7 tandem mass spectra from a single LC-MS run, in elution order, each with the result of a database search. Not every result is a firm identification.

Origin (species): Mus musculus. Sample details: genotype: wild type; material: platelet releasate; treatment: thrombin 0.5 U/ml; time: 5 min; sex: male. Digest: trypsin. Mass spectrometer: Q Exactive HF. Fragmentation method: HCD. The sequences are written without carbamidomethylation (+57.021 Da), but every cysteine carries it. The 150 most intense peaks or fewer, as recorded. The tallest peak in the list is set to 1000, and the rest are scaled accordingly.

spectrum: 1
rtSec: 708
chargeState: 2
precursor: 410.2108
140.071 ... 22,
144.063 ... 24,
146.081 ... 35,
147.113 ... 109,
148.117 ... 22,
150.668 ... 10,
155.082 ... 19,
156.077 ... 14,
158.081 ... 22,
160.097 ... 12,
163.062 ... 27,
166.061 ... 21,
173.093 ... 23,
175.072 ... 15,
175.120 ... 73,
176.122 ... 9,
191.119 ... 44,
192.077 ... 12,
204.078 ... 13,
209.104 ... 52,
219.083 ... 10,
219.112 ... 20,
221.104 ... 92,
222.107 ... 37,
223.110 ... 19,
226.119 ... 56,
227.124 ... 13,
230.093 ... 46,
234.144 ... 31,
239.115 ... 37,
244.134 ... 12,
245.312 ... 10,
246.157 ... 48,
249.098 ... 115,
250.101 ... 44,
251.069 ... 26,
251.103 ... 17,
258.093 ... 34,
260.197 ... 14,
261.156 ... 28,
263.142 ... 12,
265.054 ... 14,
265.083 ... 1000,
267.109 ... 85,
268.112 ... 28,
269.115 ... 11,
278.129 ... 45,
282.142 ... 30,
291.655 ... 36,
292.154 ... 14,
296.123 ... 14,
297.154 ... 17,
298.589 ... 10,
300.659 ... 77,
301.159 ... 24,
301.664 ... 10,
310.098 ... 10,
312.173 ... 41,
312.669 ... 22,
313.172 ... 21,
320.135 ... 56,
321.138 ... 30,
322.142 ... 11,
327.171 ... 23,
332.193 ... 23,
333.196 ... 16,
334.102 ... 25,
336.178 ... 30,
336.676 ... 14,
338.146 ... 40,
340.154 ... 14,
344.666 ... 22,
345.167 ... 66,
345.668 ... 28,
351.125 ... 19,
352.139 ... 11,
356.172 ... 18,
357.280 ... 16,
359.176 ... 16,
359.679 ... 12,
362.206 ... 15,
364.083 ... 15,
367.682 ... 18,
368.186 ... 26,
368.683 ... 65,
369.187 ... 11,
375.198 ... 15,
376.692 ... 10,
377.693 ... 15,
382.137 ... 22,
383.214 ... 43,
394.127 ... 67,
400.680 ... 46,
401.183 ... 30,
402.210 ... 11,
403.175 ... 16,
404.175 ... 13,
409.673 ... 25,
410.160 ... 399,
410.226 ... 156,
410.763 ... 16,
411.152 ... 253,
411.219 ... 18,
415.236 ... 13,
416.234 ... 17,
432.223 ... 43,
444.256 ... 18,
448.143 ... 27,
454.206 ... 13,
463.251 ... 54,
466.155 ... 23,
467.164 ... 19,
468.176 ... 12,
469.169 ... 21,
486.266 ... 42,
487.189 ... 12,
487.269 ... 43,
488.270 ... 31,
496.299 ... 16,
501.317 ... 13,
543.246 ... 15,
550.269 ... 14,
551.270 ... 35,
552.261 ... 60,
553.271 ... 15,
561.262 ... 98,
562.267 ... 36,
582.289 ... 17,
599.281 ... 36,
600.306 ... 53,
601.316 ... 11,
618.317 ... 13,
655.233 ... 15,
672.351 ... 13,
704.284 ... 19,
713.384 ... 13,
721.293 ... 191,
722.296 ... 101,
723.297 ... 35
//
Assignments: y(1) +K at 147.113 | y(2) +S at 234.144 | y(3) +Q at 362.206 | y(4) +T at 463.251 | y(5) +H at 600.306 | y(5)(2+) at 300.659 | y(6)(2+) +A at 336.178 | b(2) +FA at 219.112 | b(3) +H at 356.172 | y(5)-H2O(2+) at 291.655 | y(6)-H2O(2+) at 327.171 | a(2) at 191.119 | y(1) iso1 at 148.117 | y(5)-H2O(2+) iso1 at 292.154 | y(5)(2+) iso1 at 301.159
Best match: FAHTQSK isolated at M+1
Estimated probability: 80%
Measured neutral mass: 818.407 Da (M+1 peak)

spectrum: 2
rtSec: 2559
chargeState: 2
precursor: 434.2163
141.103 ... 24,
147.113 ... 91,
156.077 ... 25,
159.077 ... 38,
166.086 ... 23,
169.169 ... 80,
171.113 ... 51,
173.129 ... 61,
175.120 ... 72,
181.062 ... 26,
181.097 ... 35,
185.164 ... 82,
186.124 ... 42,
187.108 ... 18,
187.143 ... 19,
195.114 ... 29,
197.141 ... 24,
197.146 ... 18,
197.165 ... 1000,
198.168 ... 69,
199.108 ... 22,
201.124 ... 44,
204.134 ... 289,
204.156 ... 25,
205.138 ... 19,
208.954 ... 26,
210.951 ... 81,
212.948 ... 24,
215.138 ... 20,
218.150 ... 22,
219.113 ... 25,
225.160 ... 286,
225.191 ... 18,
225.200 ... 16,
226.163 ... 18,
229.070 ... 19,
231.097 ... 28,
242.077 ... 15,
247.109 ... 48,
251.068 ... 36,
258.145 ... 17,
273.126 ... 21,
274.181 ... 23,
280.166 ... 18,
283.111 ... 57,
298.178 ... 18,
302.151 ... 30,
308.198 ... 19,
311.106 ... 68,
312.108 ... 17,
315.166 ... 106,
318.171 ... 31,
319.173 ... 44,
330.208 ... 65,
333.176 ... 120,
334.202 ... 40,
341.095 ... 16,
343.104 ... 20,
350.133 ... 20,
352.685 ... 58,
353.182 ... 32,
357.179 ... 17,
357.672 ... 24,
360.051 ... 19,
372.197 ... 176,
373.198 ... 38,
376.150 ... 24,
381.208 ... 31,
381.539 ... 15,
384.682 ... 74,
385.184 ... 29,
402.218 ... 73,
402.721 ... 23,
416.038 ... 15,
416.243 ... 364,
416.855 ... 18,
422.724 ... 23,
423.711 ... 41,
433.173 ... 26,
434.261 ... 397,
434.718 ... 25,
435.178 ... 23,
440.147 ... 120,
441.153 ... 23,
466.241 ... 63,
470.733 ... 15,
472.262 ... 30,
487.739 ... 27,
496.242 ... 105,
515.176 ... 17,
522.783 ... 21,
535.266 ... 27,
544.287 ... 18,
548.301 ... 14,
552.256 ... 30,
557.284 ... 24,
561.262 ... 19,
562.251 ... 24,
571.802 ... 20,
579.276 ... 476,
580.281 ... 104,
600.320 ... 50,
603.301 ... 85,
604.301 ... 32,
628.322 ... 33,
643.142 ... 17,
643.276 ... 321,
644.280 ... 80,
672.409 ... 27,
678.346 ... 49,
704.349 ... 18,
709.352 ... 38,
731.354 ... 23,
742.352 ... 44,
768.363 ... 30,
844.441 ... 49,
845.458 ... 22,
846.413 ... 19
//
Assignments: y(1) +K at 147.113 | y(2) +G at 204.134 | y(3) +E at 333.176 | y(4) +Y at 496.242 | y(5) +M[Oxidation] at 643.276 | y(6) +V at 742.352 | b(2) +[Delta:H(2)C(2)]-VV at 225.160 | b(3) +M[Oxidation] at 372.197 | b(4) +Y at 535.266 | y(2)-H2O at 186.124 | y(2)-NH3 at 187.108 | y(3)-H2O at 315.166 | y(5)-CH4SO at 579.276 | y(6)-CH4SO at 678.346 | b(3)-CH4SO at 308.198 | a(2) at 197.165 | p-CH4SO(2+) at 402.218 | int M[Oxidation]Y-CO at 283.111 | int M[Oxidation]Y at 311.106 | int YEG at 350.133 | int M[Oxidation]YE at 440.147 | a(2) iso1 at 198.168 | y(2) iso1 at 205.138 | b(2) iso1 at 226.163 | int M[Oxidation]Y iso1 at 312.108 | b(3) iso1 at 373.198 | p-CH4SO(2+) iso1 at 402.721 | int M[Oxidation]YE iso1 at 441.153 | y(5)-CH4SO iso1 at 580.281 | y(5) iso1 at 644.280
Best match: [Delta:H(2)C(2)]-VVM[Oxidation]YEGK
Estimated probability: 85%
Modifications: an acetaldehyde adduct on the N-terminus and oxidation on M3; Measured neutral mass: 866.418 Da; Residues the ladder does not order: none

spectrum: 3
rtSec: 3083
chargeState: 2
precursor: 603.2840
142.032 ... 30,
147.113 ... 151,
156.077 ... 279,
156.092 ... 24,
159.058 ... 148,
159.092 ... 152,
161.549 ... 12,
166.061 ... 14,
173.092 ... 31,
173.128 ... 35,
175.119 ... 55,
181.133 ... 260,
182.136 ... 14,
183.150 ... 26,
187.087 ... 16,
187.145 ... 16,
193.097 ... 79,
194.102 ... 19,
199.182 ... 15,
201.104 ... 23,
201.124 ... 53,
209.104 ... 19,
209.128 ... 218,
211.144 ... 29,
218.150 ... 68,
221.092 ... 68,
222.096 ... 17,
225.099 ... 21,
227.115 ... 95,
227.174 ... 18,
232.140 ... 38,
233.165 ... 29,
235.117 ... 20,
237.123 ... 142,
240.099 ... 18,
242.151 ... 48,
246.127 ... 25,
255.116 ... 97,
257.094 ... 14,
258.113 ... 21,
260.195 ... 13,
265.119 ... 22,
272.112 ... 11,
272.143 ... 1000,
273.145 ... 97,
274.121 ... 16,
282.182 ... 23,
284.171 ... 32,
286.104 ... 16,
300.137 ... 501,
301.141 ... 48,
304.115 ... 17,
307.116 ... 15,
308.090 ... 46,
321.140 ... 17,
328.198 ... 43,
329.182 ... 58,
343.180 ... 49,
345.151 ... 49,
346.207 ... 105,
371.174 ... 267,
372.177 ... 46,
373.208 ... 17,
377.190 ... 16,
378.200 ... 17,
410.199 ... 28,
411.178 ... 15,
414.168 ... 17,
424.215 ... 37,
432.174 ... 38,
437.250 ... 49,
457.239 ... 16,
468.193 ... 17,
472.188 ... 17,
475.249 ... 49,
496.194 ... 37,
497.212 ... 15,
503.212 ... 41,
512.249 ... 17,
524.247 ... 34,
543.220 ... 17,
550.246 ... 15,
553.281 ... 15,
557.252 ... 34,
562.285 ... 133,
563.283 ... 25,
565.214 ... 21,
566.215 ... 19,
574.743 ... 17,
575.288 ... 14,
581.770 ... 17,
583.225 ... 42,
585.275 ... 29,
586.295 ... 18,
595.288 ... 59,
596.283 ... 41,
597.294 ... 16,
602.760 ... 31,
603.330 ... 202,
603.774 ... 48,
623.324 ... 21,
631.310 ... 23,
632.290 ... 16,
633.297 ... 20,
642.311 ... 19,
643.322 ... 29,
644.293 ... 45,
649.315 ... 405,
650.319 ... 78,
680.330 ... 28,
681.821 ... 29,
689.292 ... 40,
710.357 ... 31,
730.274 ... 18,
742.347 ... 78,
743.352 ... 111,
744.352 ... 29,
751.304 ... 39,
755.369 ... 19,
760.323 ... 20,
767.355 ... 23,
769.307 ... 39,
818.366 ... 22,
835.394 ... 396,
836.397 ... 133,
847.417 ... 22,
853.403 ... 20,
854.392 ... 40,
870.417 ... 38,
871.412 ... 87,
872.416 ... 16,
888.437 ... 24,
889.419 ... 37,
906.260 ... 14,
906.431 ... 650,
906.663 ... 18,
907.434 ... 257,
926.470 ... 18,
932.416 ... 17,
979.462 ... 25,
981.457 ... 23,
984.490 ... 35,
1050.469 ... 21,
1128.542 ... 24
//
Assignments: y(1) +K at 147.113 | y(2) +A at 218.150 | y(3) +Q at 346.207 | y(4) +E at 475.249 | y(5) +S at 562.285 | y(6) +S at 649.315 | y(7) +W at 835.394 | y(8) +A at 906.431 | b(2) +[Delta:H(2)C(2)]-CL at 300.137 | b(3) +A at 371.174 | b(4) +W at 557.252 | b(5) +S at 644.293 | y(2)-NH3 at 201.124 | y(3)-H2O at 328.198 | y(3)-NH3 at 329.182 | y(4)-H2O at 457.239 | y(6)-H2O at 631.310 | y(6)-NH3 at 632.290 | y(7)-NH3 at 818.366 | a(1) at 159.058 | a(2) at 272.143 | a(3) at 343.180 | int WS at 274.121 | int SSE-H2O at 286.104 | int SSE at 304.115 | int SSEQ at 432.174 | imm(W) at 159.092 | a(2) iso1 at 273.145 | b(2) iso1 at 301.141 | b(3) iso1 at 372.177 | y(5) iso1 at 563.283 | y(6) iso1 at 650.319 | y(7) iso1 at 836.397 | y(8) iso1 at 907.434
Best match: [Delta:H(2)C(2)]-CLAWSSEQAK
Estimated probability: 90%
Modifications: an acetaldehyde adduct on the N-terminus; Measured neutral mass: 1204.553 Da; Residues the ladder does not order: C1-L2

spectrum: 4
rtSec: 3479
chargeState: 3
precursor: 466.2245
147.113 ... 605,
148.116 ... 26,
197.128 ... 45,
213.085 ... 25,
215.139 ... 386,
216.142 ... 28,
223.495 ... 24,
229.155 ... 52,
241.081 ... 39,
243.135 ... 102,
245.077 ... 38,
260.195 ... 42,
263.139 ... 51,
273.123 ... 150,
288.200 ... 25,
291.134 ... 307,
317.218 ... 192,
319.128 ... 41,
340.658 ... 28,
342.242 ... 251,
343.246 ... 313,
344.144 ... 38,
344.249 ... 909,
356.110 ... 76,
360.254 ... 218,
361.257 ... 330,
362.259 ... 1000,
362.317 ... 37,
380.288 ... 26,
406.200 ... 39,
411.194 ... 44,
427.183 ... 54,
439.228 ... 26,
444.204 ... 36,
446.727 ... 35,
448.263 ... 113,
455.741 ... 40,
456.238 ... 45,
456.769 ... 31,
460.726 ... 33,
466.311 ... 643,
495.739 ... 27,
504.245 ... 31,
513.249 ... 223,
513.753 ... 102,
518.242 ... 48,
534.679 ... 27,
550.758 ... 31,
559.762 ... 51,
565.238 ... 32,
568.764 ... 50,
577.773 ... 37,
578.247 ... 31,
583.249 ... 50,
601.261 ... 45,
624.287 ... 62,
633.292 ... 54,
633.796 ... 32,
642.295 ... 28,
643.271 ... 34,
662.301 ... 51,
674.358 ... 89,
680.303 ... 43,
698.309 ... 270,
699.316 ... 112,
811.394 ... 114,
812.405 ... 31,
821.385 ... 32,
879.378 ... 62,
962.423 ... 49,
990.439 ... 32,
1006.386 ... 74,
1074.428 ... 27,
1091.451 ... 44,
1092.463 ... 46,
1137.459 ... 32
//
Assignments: y(1) +K at 147.113 | y(2) +I at 260.195 | y(3) +G at 317.218 | y(4) +M at 448.263 | y(5) +E[Cation:Al] at 601.261 | y(6) +P at 698.309 | y(7) +L at 811.394 | y(7)(2+) at 406.200 | y(8)(2+) +V at 455.741 | y(9)(2+) +D at 513.249 | y(10)(2+) +E at 577.773 | y(11)(2+) +E at 642.295 | b(2) +LE at 243.135 | b(10) at 1137.459 | y(5)-H2O at 583.249 | y(6)-H2O at 680.303 | y(6)-H2O(2+) at 340.658 | y(8)-H2O(2+) at 446.727 | y(9)-H2O(2+) at 504.245 | y(10)-H2O(2+) at 568.764 | y(11)-H2O(2+) at 633.292 | a(2) at 215.139 | int EDV at 344.144 | y(1) iso1 at 148.116 | a(2) iso1 at 216.142 | y(8)(2+) iso1 at 456.238 | y(9)(2+) iso1 at 513.753 | y(11)-H2O(2+) iso1 at 633.796 | y(6) iso1 at 699.316
Best match: LEEDVLPEMGIK, carrying an aluminium ion in place of three protons (+23.958 Da) at an undetermined site
Estimated probability: 90%
Measured neutral mass: 1395.652 Da

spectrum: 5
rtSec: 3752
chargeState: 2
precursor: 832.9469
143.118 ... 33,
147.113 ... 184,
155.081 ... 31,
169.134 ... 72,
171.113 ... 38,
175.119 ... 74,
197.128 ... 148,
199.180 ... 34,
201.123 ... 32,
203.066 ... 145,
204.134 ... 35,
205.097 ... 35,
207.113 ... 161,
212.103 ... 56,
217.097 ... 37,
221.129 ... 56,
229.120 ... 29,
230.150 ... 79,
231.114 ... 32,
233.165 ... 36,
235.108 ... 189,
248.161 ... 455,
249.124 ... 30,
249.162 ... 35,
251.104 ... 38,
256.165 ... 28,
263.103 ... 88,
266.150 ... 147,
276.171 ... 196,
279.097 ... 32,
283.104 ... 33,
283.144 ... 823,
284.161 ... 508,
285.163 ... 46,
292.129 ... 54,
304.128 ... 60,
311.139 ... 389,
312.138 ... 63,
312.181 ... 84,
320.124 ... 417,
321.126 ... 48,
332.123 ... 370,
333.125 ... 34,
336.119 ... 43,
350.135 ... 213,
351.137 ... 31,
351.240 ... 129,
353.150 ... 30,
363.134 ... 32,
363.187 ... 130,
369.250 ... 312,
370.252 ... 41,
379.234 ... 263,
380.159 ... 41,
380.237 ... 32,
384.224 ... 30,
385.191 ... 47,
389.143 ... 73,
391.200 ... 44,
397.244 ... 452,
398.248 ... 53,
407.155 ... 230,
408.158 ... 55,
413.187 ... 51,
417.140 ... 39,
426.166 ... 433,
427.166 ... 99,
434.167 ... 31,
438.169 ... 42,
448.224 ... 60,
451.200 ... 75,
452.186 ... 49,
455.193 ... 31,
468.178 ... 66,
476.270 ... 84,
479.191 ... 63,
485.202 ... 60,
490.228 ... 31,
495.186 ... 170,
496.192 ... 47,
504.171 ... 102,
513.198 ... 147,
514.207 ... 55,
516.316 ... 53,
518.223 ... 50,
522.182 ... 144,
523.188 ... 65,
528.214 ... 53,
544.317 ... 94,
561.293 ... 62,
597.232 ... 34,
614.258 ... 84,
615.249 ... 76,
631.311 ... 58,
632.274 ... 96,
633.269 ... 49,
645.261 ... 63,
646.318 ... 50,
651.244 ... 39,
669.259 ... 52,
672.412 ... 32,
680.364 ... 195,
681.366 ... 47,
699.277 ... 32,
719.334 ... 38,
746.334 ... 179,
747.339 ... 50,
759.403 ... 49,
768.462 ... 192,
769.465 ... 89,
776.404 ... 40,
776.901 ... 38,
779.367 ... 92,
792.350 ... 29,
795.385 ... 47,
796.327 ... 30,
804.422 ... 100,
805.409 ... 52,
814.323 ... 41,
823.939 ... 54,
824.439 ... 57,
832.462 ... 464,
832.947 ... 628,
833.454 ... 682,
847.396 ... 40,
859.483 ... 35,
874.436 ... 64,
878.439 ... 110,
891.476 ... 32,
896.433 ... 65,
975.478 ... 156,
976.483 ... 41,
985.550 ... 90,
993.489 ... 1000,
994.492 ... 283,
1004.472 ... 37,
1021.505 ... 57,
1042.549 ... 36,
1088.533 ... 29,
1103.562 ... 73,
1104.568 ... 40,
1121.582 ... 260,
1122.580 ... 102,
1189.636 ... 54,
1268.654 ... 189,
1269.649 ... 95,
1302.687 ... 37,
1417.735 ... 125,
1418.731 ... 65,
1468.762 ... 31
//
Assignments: y(1) +K at 147.113 | y(2) +T at 248.161 | y(3) +D at 363.187 | y(4) +L at 476.270 | y(6) +GF at 680.364 | y(7) +D at 795.385 | y(8) +T at 896.433 | y(9) +P at 993.489 | y(10) +K at 1121.582 | y(10)(2+) at 561.293 | y(11) +F at 1268.654 | y(13) +SL at 1468.762 | b(2) +[Delta:H(2)C(2)]-LG at 197.128 | b(3) +S at 284.161 | b(4) +L at 397.244 | b(5) +F at 544.317 | b(6) +K at 672.412 | b(9) +PTD at 985.550 | b(10) +G at 1042.549 | b(11) +F at 1189.636 | b(13) +LD at 1417.735 | y(2)-H2O at 230.150 | y(8)-H2O at 878.439 | y(9)-H2O at 975.478 | y(10)-H2O at 1103.562 | b(3)-H2O at 266.150 | b(4)-H2O at 379.234 | a(2) at 169.134 | a(3) at 256.165 | a(4) at 369.250 | a(5) at 516.316 | p-H2O(2+) at 823.939 | p(2+) at 832.947 | int DGF at 320.124 | int PTDGF at 518.223 | int PTDGFL at 631.311 | y(2) iso1 at 249.162 | b(3) iso1 at 285.163 | int DGF iso1 at 321.126 | a(4) iso1 at 370.252 | b(4)-H2O iso1 at 380.237 | b(4) iso1 at 398.248 | y(6) iso1 at 681.366 | p-H2O(2+) iso1 at 824.439 | p(2+) iso1 at 833.454 | y(9)-H2O iso1 at 976.483 | y(9) iso1 at 994.492 | y(10)-H2O iso1 at 1104.568 | y(10) iso1 at 1122.580 | y(11) iso1 at 1269.649 | b(13) iso1 at 1418.731
Best match: [Delta:H(2)C(2)]-LGSLFKPTDGFLDTK
Estimated probability: 85%
Modifications: an acetaldehyde adduct on the N-terminus; Measured neutral mass: 1663.879 Da; Residues the ladder does not order: L1-G2

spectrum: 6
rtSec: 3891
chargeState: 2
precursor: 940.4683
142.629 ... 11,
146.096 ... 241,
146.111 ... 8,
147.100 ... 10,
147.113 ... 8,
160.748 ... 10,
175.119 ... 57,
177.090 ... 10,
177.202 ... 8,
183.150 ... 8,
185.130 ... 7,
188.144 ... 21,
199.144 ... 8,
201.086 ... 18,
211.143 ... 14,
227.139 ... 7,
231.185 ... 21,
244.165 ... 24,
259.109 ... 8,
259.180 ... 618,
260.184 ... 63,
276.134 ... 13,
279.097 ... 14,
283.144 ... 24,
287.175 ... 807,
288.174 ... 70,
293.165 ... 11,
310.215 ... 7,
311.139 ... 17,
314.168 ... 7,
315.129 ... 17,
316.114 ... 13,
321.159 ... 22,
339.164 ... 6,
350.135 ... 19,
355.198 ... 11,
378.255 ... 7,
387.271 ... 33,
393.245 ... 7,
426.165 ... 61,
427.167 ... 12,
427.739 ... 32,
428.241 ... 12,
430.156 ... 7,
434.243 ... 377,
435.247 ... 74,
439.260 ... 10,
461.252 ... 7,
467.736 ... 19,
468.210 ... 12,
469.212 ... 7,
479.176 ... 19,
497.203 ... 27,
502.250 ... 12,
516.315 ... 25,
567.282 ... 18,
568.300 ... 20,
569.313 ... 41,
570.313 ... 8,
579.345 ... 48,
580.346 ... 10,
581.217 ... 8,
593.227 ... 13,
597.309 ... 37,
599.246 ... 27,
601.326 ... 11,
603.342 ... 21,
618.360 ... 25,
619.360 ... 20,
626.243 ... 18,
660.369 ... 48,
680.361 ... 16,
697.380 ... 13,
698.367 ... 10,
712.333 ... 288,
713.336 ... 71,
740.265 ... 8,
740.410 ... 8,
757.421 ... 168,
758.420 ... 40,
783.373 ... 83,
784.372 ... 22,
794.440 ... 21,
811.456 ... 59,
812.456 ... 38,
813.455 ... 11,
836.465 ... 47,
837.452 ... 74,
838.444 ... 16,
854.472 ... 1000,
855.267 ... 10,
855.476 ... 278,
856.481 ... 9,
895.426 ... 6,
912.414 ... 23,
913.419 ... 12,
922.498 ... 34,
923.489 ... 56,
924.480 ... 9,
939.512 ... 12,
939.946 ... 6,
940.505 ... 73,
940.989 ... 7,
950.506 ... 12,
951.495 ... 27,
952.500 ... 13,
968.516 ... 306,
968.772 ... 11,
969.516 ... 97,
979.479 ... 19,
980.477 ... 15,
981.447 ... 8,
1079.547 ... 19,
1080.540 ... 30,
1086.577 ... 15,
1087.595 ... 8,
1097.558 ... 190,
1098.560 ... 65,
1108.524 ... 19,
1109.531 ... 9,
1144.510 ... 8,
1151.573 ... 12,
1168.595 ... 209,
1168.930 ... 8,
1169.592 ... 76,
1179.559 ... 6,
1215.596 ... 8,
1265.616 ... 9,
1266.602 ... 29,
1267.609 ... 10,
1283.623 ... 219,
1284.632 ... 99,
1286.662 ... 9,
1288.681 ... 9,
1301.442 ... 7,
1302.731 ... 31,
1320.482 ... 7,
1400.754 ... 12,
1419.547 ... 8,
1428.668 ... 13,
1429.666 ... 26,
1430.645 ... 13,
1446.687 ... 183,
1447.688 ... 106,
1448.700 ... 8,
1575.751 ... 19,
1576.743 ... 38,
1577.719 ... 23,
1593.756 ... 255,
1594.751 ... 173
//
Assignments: y(1) +R at 175.119 | y(3) +VL at 387.271 | y(4) +E at 516.315 | y(5) +S at 603.342 | y(6) +G at 660.369 | y(7) +P at 757.421 | y(8) +P at 854.472 | y(8)(2+) at 427.739 | y(9) +N at 968.516 | y(10) +E at 1097.558 | y(11) +A at 1168.595 | y(12) +D at 1283.623 | y(13) +Y at 1446.687 | y(14) +F at 1593.756 | b(2) +[Delta:H(2)C(2)]-IF at 287.175 | b(3) +F at 434.243 | b(4) +Y at 597.309 | b(5) +D at 712.333 | b(6) +A at 783.373 | b(7) +E at 912.414 | y(8)-H2O at 836.465 | y(8)-NH3 at 837.452 | y(9)-H2O at 950.506 | y(9)-NH3 at 951.495 | y(10)-H2O at 1079.547 | y(10)-NH3 at 1080.540 | y(11)-NH3 at 1151.573 | y(12)-H2O at 1265.616 | y(12)-NH3 at 1266.602 | y(13)-H2O at 1428.668 | y(13)-NH3 at 1429.666 | y(14)-H2O at 1575.751 | a(2) at 259.180 | a(4) at 569.313 | int AE at 201.086 | int YD at 279.097 | int FY-CO at 283.144 | int FY at 311.139 | int AEN at 315.129 | int DAE at 316.114 | int PPGS at 339.164 | int YDA at 350.135 | int FYD at 426.165 | int DAEN at 430.156 | int PPGSE at 468.210 | int YDAE at 479.176 | int FYDA at 497.203 | a(2) iso1 at 260.184 | int FYD iso1 at 427.167 | y(8)(2+) iso1 at 428.241 | b(3) iso1 at 435.247 | int PPGSE iso1 at 469.212 | a(4) iso1 at 570.313 | b(5) iso1 at 713.336 | y(7) iso1 at 758.420 | b(6) iso1 at 784.372 | y(8) iso1 at 855.476 | y(8) iso2 at 856.481 | b(7) iso1 at 913.419 | y(9)-NH3 iso1 at 952.500 | y(9) iso1 at 969.516 | y(10) iso1 at 1098.560 | y(11) iso1 at 1169.592 | y(12)-NH3 iso1 at 1267.609 | y(12) iso1 at 1284.632 | y(13) iso1 at 1447.688 | y(13) iso2 at 1448.700 | y(14) iso1 at 1594.751
Best match: [Delta:H(2)C(2)]-IFFYDAENPPGSEVLR
Estimated probability: 90%
Modifications: an acetaldehyde adduct on the N-terminus; Measured neutral mass: 1878.922 Da; Residues the ladder does not order: I1-F2, V14-L15

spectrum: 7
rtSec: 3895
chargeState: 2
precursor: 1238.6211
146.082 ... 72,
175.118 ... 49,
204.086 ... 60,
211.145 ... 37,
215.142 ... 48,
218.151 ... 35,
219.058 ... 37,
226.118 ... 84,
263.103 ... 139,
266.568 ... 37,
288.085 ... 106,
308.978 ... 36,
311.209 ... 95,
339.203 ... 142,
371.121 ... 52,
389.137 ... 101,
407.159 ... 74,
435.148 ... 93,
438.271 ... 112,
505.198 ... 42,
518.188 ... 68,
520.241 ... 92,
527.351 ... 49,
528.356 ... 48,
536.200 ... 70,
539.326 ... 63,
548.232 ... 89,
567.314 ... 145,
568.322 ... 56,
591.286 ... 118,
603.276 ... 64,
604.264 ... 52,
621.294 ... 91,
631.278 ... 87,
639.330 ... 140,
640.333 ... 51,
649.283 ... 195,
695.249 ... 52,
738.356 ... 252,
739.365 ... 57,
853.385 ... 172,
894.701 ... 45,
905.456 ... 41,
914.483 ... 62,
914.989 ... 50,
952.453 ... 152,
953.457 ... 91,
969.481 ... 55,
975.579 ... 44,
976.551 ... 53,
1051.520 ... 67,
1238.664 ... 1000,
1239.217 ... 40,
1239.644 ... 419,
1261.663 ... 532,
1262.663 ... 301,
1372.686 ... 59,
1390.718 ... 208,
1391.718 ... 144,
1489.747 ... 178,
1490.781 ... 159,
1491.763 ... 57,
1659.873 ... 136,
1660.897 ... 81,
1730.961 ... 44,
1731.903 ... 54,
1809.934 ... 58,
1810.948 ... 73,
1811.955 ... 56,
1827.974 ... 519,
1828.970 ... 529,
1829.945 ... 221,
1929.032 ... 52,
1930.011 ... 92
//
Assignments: y(5) at 591.286 | y(6) +F at 738.356 | y(7) +D at 853.385 | y(8) +V at 952.453 | y(9) +V at 1051.520 | y(11) +PL at 1261.663 | y(12) +E at 1390.718 | y(13) +V at 1489.747 | y(15) +GL at 1659.873 | y(17) +PA at 1827.974 | y(17)(2+) at 914.483 | y(18) +T at 1929.032 | b(3) +GDD at 288.085 | b(4) +F at 435.148 | b(5) +L at 548.232 | b(6) +T at 649.283 | y(12)-H2O at 1372.686 | y(17)-H2O at 1809.934 | y(17)-NH3 at 1810.948 | b(6)-H2O at 631.278 | b(10)-H2O at 969.481 | a(4) at 407.159 | a(5) at 520.241 | int PL at 211.145 | int PAG at 226.118 | int DF at 263.103 | int PAGL at 339.203 | int PAGLV at 438.271 | int PAGLVE at 567.314 | int PAGLVE iso1 at 568.322 | y(6) iso1 at 739.365 | y(17)(2+) iso1 at 914.989 | y(8) iso1 at 953.457 | y(11) iso1 at 1262.663 | y(12) iso1 at 1391.718 | y(17)-NH3 iso1 at 1811.955 | y(17) iso1 at 1828.970
Best match: GDDFLTPAGLVEPLVVDFGNAW[Oxidation]K
Estimated probability: 70%
Measured neutral mass: 2475.228 Da